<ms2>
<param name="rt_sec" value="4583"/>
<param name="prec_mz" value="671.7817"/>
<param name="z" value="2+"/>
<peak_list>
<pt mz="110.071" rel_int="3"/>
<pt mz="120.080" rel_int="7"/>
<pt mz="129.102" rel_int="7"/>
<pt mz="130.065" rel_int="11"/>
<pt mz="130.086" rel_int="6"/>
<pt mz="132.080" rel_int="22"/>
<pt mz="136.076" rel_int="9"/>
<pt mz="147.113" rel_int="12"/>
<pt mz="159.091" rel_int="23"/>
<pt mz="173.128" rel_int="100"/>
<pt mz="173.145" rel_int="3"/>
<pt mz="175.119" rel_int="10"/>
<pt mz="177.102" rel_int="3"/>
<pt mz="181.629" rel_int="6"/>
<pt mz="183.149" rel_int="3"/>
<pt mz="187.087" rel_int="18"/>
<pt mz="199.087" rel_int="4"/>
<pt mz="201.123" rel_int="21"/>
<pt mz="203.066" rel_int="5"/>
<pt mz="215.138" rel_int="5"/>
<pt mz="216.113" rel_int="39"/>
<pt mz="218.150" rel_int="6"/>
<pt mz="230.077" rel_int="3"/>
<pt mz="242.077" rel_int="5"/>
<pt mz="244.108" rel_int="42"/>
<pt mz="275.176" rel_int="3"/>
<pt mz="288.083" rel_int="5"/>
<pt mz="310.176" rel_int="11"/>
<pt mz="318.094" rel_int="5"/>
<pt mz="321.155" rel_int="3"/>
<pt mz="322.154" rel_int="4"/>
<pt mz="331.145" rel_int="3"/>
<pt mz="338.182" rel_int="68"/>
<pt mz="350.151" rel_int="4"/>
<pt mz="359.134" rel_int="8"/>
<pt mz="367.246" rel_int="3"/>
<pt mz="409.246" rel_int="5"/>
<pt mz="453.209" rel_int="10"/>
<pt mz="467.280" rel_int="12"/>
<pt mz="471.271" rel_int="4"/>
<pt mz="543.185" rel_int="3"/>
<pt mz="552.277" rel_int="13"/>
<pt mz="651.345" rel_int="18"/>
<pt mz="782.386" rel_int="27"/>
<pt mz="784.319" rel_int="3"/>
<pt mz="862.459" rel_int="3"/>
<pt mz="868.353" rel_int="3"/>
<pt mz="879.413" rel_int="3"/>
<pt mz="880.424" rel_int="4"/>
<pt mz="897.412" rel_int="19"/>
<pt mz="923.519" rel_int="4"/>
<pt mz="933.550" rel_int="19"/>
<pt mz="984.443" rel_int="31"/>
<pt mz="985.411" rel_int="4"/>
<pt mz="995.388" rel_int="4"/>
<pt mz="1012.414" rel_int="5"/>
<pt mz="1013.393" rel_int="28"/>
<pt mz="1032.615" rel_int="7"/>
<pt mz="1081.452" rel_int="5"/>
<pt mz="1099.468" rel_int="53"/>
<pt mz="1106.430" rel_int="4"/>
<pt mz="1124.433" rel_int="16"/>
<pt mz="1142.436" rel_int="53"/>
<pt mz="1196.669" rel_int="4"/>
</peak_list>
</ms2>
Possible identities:
  GWDSDMVVDYR	fairly confident, 90%
Modified residues: none
Theoretical neutral mass: 1341.5660 Da
Error: -12.7 ppm
Share of listed intensity explained: 46%
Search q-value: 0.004
Ion assignments: 175.12 is y(1); 338.18 is y(2); 453.21 is y(3); 552.28 is y(4); 651.35 is y(5); 782.39 is y(6); 897.41 is y(7); 984.44 is y(8); 1099.47 is y(9); 244.11 is b(2); 359.13 is b(3); 321.16 is y(2)-17; 1081.45 is y(9)-18; 543.19 is b(5)-18; 216.11 is a(2); 203.07 is int DS; 318.09 is int DSD; 136.08 is imm(Y); 159.09 is imm(W)

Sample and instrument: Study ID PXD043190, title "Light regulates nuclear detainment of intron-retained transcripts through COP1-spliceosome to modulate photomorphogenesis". The sample was sourced from Arabidopsis thaliana. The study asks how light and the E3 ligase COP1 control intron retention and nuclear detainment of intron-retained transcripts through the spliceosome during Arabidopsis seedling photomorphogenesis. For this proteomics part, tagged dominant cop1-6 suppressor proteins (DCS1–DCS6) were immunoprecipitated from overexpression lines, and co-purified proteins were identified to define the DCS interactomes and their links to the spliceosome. The proteins were cleaved with trypsin. Fragment spectra were generated by HCD and measured on Orbitrap Fusion.